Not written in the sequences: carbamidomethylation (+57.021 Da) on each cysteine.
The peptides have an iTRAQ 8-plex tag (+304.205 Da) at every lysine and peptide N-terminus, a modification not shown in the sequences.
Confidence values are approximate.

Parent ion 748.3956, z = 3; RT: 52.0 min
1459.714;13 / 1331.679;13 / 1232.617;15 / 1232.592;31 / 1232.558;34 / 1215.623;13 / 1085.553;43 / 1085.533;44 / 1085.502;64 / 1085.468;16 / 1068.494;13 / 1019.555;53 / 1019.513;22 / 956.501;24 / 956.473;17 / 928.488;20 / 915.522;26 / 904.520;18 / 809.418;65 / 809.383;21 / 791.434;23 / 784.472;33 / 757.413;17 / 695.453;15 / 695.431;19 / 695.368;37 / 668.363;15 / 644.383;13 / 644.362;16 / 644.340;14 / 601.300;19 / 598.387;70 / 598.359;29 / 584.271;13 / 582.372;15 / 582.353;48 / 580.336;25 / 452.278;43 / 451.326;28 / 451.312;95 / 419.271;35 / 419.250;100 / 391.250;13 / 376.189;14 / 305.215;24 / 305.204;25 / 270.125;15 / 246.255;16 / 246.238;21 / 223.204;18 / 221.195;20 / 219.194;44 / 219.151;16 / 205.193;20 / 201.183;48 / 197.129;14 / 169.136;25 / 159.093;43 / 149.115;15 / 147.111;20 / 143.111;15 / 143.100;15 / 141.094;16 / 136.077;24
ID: FQDNFEFVQWFK [99%]
Elemental formula: C95[13C]14H151N23[15N]2O26
Theoretical neutral mass: 2242.1672 Da
Mass error: -1.0 ppm
From protein: End-binding protein 1 (MAPRE1, A0ABI7ZAR0)
Organism: Felis catus
Precursor neutral mass: 2242.165 Da
Interpreted peaks:
159.093  W immonium
305.215  tag ion
376.189  internal EFV
451.312  y1
452.278  b1
580.336  b2
598.387  y2
644.362  y7 2+
695.368  b3
784.472  y3
809.418  b4
928.488  a5
956.473  b5
1068.494  b6-NH3
1085.533  b6
1232.592  b7
1331.679  b8
1459.714  b9

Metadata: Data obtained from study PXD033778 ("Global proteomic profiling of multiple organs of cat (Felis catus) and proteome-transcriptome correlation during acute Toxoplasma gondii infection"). The sample derives from Felis catus. Recorded for this sample: time: 7 days post-infection. Cleaved with trypsin. Measurements were performed with TripleTOF 5600 as the instrument.